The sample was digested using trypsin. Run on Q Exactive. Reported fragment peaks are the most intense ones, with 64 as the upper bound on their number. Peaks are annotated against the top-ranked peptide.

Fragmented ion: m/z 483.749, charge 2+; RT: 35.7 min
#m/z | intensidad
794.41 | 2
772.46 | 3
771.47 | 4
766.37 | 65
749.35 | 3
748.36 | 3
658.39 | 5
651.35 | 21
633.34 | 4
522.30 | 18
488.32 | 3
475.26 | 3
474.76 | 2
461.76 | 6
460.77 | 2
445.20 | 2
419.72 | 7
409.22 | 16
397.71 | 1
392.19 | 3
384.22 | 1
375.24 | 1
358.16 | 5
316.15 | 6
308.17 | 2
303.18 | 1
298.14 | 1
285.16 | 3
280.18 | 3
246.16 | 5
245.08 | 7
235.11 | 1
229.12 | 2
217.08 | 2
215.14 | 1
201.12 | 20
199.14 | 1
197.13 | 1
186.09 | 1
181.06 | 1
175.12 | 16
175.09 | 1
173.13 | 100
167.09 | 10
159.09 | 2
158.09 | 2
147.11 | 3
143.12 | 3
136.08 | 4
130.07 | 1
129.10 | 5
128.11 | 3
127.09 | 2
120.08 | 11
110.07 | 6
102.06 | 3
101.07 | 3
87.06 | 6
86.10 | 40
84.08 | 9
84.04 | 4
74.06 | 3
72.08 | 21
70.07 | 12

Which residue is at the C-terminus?
It is arginine (R).

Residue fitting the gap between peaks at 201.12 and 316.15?
The distance between the peaks is 115.03, which fits the residue mass of aspartate (D), 115.03.

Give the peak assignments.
{"y1 +R": 175.12, "y2 +A": 246.16, "y3 +Y": 409.22, "y4 +L": 522.30, "y5 +E": 651.35, "y6 +D": 766.37, "b2 +SL": 201.12, "b3 +D": 316.15, "b4 +E": 445.20, "y1-17": 158.09, "y3-17": 392.19, "y5-18": 633.34, "y6-18": 748.36, "b3-18": 298.14, "a2": 173.13, "int. DE-28": 217.08, "int. YA": 235.11, "int. DE": 245.08, "int. LDE": 358.16, "immonium E-18": 84.04, "immonium L/I": 86.10, "immonium E": 102.06, "immonium Y": 136.08}

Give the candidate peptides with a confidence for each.
SLDELYAR (prob. 99%)

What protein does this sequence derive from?
Patatin-like phospholipase (RAM_01250, A0A9R0U5P3), residues 50 to 57.

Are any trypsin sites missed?
Zero.

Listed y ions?
y1, y2, y3, y4, y5 and y6.

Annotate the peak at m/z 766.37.
The peak at m/z 766.37 comes from y6, that is, the last 6 residues (DELYAR), charge 1+.